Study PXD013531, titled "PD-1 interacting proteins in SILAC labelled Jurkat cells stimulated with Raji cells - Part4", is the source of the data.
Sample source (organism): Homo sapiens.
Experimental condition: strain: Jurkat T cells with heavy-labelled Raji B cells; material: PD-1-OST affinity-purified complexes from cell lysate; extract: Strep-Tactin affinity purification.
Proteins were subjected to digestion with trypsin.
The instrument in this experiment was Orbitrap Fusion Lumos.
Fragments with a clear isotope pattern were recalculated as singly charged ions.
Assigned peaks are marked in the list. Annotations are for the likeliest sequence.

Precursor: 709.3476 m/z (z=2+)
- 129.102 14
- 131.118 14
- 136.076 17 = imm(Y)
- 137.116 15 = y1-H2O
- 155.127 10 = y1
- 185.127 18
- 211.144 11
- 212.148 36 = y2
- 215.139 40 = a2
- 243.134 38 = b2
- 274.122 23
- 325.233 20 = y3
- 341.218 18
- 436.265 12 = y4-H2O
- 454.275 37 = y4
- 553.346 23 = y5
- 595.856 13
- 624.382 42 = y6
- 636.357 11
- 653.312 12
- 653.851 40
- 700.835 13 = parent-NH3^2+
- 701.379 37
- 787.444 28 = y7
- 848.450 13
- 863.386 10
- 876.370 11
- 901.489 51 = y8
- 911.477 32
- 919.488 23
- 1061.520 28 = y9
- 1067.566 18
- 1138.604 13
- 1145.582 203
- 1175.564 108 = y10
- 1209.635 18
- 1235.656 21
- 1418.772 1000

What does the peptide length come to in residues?
Residues: 12.

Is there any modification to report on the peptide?
Yes, it bears carbamidomethylation on C4 and a heavy SILAC label on K12.

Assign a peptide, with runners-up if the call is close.
LENC[Carbamidomethyl]NYAVELGK[Label:13C(6)15N(2)]
Probability: 85%
Competing matches: IENC[Carbamidomethyl]NYAVELGK[Label:13C(6)15N(2)] - 15%

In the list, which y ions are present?
y1, y2, y3, y4, y5, y6, y7, y8, y9 and y10.